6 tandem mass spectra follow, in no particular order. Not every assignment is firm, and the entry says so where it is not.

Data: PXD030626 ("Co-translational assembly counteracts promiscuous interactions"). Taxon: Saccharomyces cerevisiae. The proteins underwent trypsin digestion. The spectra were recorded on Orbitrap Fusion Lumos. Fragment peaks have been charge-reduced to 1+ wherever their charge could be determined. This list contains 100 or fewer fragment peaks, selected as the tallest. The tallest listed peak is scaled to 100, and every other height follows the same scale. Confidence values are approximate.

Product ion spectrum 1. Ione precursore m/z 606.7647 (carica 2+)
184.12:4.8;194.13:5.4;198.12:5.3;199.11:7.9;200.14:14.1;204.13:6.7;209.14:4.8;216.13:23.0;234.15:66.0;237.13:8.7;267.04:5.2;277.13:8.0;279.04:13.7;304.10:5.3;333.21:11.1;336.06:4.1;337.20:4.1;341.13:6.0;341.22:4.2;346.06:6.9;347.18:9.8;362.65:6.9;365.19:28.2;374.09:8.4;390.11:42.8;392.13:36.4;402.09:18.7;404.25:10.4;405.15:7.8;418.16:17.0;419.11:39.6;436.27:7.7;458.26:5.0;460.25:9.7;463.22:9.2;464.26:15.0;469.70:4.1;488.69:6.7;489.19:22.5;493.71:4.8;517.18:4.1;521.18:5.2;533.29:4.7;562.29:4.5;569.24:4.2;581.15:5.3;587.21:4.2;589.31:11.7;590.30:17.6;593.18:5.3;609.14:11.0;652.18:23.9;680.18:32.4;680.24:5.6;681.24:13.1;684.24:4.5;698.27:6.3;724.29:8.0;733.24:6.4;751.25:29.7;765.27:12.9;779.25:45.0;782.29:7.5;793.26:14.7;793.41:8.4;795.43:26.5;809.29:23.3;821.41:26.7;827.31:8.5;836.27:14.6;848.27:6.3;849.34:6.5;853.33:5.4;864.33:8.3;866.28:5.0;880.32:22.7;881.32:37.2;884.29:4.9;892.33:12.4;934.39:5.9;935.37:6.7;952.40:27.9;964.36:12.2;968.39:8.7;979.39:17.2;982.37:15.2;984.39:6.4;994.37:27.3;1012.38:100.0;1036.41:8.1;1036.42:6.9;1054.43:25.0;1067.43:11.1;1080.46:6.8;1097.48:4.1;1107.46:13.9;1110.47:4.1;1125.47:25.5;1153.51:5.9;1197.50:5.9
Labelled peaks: -
Sequences that fit: unassigned

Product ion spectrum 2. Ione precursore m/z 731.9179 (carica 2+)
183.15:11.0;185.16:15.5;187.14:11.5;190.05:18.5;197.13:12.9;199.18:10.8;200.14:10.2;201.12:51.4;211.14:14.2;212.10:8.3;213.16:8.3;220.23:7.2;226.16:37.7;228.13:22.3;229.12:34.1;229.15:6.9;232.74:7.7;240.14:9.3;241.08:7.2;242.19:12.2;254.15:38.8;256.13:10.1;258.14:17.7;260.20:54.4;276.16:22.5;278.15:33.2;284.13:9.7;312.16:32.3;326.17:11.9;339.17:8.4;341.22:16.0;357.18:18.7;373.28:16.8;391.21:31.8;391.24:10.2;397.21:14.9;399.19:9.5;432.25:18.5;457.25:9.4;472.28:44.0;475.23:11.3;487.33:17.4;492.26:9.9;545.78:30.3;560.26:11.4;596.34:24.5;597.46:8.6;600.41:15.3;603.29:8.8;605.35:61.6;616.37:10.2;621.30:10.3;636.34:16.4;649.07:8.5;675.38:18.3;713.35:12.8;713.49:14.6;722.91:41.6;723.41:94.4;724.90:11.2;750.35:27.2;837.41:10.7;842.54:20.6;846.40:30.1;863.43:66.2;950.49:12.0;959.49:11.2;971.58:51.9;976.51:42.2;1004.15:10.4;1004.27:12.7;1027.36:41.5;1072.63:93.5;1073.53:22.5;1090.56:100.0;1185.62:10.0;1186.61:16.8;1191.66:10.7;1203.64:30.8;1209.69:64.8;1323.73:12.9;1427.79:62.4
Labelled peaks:
ion	m/z
internal-LN-CO	200.14
a(2)	226.16
internal-LN	228.13
y(2)-H2O	242.19
b(2)	254.15
y(2)	260.20
internal-LLN	341.22
y(3)	373.28
b(3)	391.21
b(4)-NH3	475.23
y(4)	487.33
b(4)	492.26
b(9)(2+)	545.78
y(10)-H2O(2+)	596.34
y(5)	600.41
b(5)-H2O	603.29
y(10)(2+)	605.35
b(5)	621.30
y(6)	713.49
parent-H2O(2+)	722.91
parent-NH3(2+)	723.41
b(6)	750.35
y(7)	842.54
b(7)-NH3	846.40
b(7)	863.43
b(8)-NH3	959.49
y(8)	971.58
b(8)	976.51
y(9)	1072.63
b(9)-NH3	1073.53
b(9)	1090.56
b(10)-H2O	1185.62
b(10)-NH3	1186.61
b(10)	1203.64
y(10)	1209.69
y(11)	1323.73
Sequences that fit:
#1 [+26.0157]-INHTEELLNILK - fair, 80%

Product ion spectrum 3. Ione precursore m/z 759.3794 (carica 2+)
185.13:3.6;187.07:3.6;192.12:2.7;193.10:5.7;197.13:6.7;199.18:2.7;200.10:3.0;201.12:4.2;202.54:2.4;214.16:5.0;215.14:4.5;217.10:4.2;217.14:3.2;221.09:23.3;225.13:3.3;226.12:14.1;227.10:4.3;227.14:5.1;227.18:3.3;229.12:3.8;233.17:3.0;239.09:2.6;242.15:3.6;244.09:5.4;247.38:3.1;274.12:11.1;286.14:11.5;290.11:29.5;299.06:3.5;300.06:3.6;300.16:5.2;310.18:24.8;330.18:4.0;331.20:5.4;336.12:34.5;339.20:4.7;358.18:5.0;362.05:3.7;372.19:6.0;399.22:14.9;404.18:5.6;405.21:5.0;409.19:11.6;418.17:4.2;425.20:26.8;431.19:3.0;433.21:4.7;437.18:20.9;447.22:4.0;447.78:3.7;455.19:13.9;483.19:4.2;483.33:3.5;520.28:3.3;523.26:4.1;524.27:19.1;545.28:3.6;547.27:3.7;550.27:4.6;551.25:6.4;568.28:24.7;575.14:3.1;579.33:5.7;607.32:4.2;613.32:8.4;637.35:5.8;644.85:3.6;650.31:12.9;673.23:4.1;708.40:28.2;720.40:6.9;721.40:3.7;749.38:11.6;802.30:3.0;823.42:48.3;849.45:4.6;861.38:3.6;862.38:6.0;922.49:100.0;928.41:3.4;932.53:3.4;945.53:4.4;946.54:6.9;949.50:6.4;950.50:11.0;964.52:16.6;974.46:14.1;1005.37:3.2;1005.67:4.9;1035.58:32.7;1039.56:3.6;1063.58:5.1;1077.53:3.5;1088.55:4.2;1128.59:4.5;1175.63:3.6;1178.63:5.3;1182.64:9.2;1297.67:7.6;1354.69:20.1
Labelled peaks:
ion	m/z
internal-AL	185.13
internal-DA	187.07
a(2)	193.10
b(2)	221.09
internal-VDA	286.14
internal-DAL	300.16
y(2)	310.18
b(3)	336.12
internal-IVDA	399.22
y(3)	425.20
internal-GS[+27.9949]FI	433.21
a(4)	455.19
b(4)	483.19
y(4)	524.27
y(5)	637.35
y(6)	708.40
y(7)	823.42
y(8)	922.49
y(9)	1035.58
y(10)	1182.64
y(11)	1297.67
y(12)	1354.69
Sequences that fit:
#1 YGS[+27.9949]FIVDALVDYK - good, 90%

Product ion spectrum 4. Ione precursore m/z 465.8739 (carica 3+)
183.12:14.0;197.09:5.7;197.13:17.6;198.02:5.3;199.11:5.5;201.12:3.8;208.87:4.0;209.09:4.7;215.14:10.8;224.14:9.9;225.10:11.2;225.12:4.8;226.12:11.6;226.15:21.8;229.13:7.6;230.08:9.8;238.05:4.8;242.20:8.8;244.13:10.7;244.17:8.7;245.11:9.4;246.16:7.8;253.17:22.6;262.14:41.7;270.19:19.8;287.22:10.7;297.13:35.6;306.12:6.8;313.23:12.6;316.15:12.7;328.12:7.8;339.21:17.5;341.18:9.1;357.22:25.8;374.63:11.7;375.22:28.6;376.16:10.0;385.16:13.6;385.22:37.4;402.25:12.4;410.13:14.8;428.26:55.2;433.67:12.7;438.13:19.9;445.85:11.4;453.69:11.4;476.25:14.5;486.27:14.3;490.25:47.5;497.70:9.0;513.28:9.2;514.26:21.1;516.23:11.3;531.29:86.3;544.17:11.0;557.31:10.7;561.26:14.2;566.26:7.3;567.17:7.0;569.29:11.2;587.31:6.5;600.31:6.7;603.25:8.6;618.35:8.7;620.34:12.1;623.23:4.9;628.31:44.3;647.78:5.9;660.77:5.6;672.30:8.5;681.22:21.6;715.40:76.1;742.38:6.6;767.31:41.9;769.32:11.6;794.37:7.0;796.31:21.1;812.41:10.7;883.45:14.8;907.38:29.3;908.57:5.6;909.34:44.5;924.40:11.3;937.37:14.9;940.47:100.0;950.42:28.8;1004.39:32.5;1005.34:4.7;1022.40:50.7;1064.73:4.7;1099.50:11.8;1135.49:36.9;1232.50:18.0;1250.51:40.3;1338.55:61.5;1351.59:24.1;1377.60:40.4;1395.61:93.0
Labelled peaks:
ion	m/z
a(2)	242.20
y(2)-H2O	244.13
y(2)-NH3	245.11
b(2)-NH3	253.17
y(2)	262.14
b(2)	270.19
internal-PKD	341.18
a(3)	357.22
y(3)	375.22
b(3)	385.22
y(4)	490.25
b(4)	567.17
internal-PKDLD	569.29
y(5)	618.35
b(5)	681.22
y(6)	715.40
y(7)-NH3	812.41
parent	1395.61
Sequences that fit:
#1 LRDENPKDLDK, carrying an iron(III) ion in place of three protons (+52.911 Da) at an undetermined site - good, 90%

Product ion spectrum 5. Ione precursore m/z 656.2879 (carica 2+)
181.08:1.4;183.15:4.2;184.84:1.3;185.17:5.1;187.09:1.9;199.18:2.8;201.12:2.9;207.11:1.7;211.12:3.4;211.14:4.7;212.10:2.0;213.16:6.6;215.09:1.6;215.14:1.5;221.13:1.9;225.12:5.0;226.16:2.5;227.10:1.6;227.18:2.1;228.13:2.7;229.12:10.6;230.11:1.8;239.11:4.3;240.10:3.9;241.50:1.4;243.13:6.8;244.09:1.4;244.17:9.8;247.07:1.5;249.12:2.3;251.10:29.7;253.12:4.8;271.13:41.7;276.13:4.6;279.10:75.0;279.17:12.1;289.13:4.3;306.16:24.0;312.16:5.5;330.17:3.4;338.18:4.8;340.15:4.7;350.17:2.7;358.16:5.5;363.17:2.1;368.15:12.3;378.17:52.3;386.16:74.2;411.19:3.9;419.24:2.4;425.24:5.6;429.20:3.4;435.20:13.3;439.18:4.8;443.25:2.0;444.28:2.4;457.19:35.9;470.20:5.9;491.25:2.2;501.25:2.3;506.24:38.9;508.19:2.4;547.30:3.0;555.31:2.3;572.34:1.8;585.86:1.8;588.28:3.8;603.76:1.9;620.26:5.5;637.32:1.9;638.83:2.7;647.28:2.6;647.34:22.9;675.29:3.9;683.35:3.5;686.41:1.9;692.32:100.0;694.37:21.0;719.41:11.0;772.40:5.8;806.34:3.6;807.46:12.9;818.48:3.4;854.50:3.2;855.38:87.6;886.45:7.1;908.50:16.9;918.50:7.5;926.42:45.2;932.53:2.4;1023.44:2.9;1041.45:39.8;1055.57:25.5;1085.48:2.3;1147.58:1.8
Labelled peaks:
ion	m/z
internal-LD-CO	201.12
internal-LD	229.12
a(2)	243.13
b(2)-H2O	253.12
b(2)	271.13
y(2)-NH3	289.13
y(2)	306.16
a(3)	358.16
b(3)-H2O	368.15
b(3)	386.16
a(4)	429.20
y(3)	435.20
b(4)-H2O	439.18
b(4)	457.19
y(4)	506.24
b(5)	620.26
parent-H2O(2+)	647.28
y(5)-NH3	675.29
y(5)	692.32
b(6)	806.34
y(6)	855.38
y(7)	926.42
y(8)-H2O	1023.44
y(8)	1041.45
Sequences that fit:
#1 [+27.9949]-ELDAYWAEMR - good, 85%

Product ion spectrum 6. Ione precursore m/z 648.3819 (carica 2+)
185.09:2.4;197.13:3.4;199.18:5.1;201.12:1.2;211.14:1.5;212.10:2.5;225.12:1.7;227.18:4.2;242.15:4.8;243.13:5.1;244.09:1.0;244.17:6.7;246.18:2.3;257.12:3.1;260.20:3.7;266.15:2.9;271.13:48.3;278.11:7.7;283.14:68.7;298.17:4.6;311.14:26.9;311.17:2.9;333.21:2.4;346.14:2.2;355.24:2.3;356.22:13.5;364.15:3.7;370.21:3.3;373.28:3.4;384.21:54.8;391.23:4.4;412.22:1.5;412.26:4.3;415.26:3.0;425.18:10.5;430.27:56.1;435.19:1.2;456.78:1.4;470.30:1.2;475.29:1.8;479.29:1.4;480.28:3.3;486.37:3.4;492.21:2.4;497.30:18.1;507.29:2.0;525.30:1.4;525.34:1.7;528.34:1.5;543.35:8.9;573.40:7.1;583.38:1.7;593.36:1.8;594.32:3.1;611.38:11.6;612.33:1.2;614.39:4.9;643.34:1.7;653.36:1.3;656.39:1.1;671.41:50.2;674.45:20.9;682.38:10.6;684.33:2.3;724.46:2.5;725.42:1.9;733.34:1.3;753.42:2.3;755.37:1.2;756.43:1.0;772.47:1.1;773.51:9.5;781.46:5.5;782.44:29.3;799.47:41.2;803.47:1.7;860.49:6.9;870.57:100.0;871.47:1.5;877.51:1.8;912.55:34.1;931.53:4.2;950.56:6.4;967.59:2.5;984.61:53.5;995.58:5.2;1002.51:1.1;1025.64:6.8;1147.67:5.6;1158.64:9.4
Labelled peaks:
ion	m/z
internal-PS	185.09
internal-IL-CO	199.18
internal-LP	211.14
internal-IL	227.18
internal-IQ	242.15
a(2)	243.13
y(2)	246.18
internal-QGA	257.12
b(2)	271.13
internal-LPS	298.17
y(3)	333.21
internal-LIQ	355.24
a(3)	356.22
internal-IQGA	370.21
b(3)	384.21
y(8)-H2O(2+)	391.23
y(4)-H2O	412.26
y(4)	430.27
y(9)(2+)	456.78
b(4)-H2O	479.29
b(4)	497.30
y(5)-H2O	525.34
y(5)	543.35
y(6)	614.39
y(7)	671.41
b(6)	682.38
a(7)	725.42
b(7)	753.42
y(8)-H2O	781.46
y(8)-NH3	782.44
y(8)	799.47
y(9)	912.55
y(10)	1025.64
Sequences that fit:
#1 [+27.9949]-EILIQGALPSVK - good, 90%